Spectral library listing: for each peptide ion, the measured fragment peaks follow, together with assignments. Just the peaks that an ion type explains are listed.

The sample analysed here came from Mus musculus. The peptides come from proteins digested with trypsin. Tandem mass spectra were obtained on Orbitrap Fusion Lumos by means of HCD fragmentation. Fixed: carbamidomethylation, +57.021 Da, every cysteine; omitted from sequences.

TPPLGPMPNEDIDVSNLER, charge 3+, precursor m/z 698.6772
175.12	18	y1
183.15	10	internal PL-CO
211.14	11	internal PL
212.10	13	internal PN
365.22	19	internal PPLG
456.17	25	internal PNED
466.27	9	b5
531.29	16	y4
618.32	68	y5
676.35	23	b7-H2O
694.36	54	b7
717.39	49	y6
832.42	100	y7
905.45	9	b9
945.50	14	y8
1060.53	16	y9
1149.53	27	b11
Confidence: 0.99

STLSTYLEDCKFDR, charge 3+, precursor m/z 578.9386
120.08	34	imm. F
136.08	51	imm. Y
161.09	67	a2
171.08	35	b2-H2O
175.12	51	y1
189.09	71	b2
284.16	57	b3-H2O
437.22	33	y3
541.75	46	y8 2+
623.28	55	y9 2+
673.81	35	y10 2+
674.31	42	y10 2+ isotope
717.32	87	y11 2+
717.82	94	y11 2+ isotope
725.34	46	y5
773.87	44	y12 2+
840.37	65	y6
969.41	100	y7
1082.49	58	y8
Confidence: 0.99

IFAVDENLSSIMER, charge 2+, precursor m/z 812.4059
120.08	60	imm. F
175.12	34	y1
233.16	69	a2
261.16	78	b2
332.20	77	b3
635.31	38	y5
722.35	92	y6
835.44	34	y7
949.48	45	y8
1078.52	47	y9
1193.55	100	y10
1292.64	35	y11
1363.66	55	y12
Confidence: 0.99